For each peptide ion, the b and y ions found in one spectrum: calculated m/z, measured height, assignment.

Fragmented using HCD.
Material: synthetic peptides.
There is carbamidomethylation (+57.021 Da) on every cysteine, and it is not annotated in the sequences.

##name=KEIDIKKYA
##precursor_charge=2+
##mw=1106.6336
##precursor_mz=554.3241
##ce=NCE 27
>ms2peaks
253.12;59 y2+
258.14;10 b2+
371.23;16 b3+
381.21;30 y3+
425.76;6 y7++
428.27;30 b7++
486.26;28 b4+
490.28;15 y8++
509.31;14 y4+
509.80;100 b8++
599.34;23 b5+
622.39;19 y5+
727.43;38 b6+
737.42;21 y6+
850.50;47 y7+
855.53;45 b7+
979.55;48 y8+
$$$$

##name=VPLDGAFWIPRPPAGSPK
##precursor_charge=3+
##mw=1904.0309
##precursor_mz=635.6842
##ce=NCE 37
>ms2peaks
147.11;6 y1+
197.13;12 b2+
244.17;24 y2+
331.20;3 y3+
425.24;1 b4+
453.76;9 y9++
510.30;4 y10++
556.31;1 y6+
603.34;7 y11++
653.36;14 y7+
676.88;10 y12++
740.91;10 y14++
798.42;19 y15++
809.46;3 y8+
854.96;12 y16++
906.52;100 y9+
1019.60;26 y10+
1205.68;27 y11+
1352.75;15 y12+
1480.81;2 y14+
$$$$

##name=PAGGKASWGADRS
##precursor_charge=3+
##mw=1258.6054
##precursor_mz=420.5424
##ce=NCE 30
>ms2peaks
106.05;3 y1+
169.10;19 b2+
226.12;3 b3+
241.64;3 b6++
262.15;19 y2+
283.14;4 b4+
285.16;4 b7++
346.16;2 y6++
377.18;8 y3+
378.20;3 b8++
411.24;6 b5+
448.22;14 y4+
482.27;2 b6+
489.24;9 y9++
505.24;100 y5+
517.75;8 y10++
546.27;35 y11++
569.30;3 b7+
581.78;68 y12++
691.32;34 y6+
778.35;42 y7+
849.38;40 y8+
$$$$

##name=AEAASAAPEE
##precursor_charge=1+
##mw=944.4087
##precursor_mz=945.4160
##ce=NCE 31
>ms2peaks
201.09;10 b2+
272.12;20 b3+
343.16;23 b4+
374.16;100 y3+
430.19;14 b5+
445.19;32 y4+
501.23;40 b6+
572.27;17 b7+
$$$$

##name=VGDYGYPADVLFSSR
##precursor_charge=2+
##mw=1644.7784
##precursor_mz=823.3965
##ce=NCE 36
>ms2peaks
157.10;4 b2+
175.12;7 y1+
262.15;3 y2+
272.12;20 b3+
349.18;6 y3+
435.19;2 b4+
492.21;4 b5+
496.26;11 y9++
609.34;8 y5+
708.40;29 y6+
823.43;9 y7+
894.47;8 y8+
991.52;100 y9+
1154.58;8 y10+
1211.61;17 y11+
1374.67;2 y12+
1546.72;1 y14+
$$$$

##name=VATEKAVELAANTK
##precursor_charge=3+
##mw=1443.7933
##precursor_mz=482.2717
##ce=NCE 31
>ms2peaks
147.11;12 y1+
171.11;56 b2+
248.16;18 y2+
252.64;4 y5++
272.16;3 b3+
309.18;6 y6++
362.20;22 y3+
401.20;1 b4+
414.73;2 b8++
433.24;51 y4+
471.27;2 b9++
504.28;89 y5+
522.81;55 y10++
529.30;13 b5+
587.33;13 y11++
600.34;23 b6+
617.36;51 y6+
637.85;94 y12++
673.37;100 y13++
699.40;8 b7+
746.40;46 y7+
828.45;19 b8+
845.47;36 y8+
916.51;45 y9+
941.53;3 b9+
1044.60;9 y10+
1173.65;2 y11+
$$$$

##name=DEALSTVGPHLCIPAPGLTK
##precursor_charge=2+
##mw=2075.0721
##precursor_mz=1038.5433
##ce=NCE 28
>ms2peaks
147.11;5 y1+
245.08;7 b2+
248.16;26 y2+
316.11;43 b3+
429.20;23 b4+
515.32;100 y5+
680.87;30 y13++
683.41;86 y7+
716.35;6 b7+
730.41;22 y14++
780.93;20 y15++
796.49;11 y8+
824.45;8 y16++
880.99;19 y17++
916.51;24 y18++
956.52;27 y9+
981.03;26 y19++
1007.48;22 b10+
1069.61;20 y10+
1120.56;11 b11+
1280.59;27 b12+
1303.72;41 y12+
1360.74;55 y13+
1393.68;39 b13+
1561.77;47 b15+
$$$$

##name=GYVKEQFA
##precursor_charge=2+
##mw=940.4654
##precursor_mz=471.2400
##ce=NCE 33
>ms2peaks
221.09;82 b2+
237.12;59 y2+
320.16;15 b3+
365.18;7 y3+
577.30;21 b5+
622.32;61 y5+
705.36;100 b6+
721.39;87 y6+
852.43;10 b7+
$$$$

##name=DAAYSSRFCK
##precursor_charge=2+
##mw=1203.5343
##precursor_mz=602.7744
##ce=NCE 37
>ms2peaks
147.11;6 y1+
187.07;100 b2+
258.11;31 b3+
307.14;9 y2+
392.69;4 y6++
421.17;1 b4+
454.21;6 y3+
474.22;17 y7++
509.74;10 y8++
545.26;4 y9++
697.35;18 y5+
751.34;4 b7+
784.38;79 y6+
947.44;55 y7+
1018.48;26 y8+
1058.44;2 b9+
$$$$

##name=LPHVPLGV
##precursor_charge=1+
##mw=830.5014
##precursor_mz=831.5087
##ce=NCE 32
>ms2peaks
211.14;17 b2+
288.19;3 y3+
348.20;76 b3+
385.24;59 y4+
447.27;100 b4+
484.31;11 y5+
544.32;3 b5+
621.37;15 y6+
657.41;4 b6+
714.43;2 b7+
718.42;6 y7+
$$$$